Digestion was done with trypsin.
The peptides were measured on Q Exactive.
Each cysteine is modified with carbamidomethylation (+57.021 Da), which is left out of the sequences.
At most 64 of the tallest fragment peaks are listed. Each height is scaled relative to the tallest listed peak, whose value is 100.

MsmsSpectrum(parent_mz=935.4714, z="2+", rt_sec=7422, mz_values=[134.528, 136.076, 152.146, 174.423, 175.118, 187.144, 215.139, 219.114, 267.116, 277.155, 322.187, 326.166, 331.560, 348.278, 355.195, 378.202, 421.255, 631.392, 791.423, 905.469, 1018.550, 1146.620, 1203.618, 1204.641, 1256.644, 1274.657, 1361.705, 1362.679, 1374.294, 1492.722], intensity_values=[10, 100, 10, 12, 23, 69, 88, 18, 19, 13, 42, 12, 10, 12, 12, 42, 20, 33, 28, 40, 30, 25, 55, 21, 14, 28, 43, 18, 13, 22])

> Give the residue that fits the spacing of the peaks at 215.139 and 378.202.
Observed 163.063, residue mass 163.063, matched to tyrosine (Y).

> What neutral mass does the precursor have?
By the relation M = (m/z − 1.00728) × 2, M is 1868.928 Da.

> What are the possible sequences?
TLYMSAGQINCPIVFR
Match probability: 99%

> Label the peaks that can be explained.
136.076 is Imm-Y; 175.118 is y1; 187.144 is a2; 215.139 is b2; 277.155 is internal LY; 322.187 is y2; 378.202 is b3; 421.255 is y3; 631.392 is y5; 791.423 is y6; 905.469 is y7; 1018.550 is y8; 1146.620 is y9; 1203.618 is y10; 1274.657 is y11; 1361.705 is y12; 1492.722 is y13

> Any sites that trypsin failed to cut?
No missed sites.

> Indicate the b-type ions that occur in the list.
b2 and b3.

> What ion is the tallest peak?
The annotation at m/z 136.076 is Imm-Y, which stands for the immonium ion of tyrosine.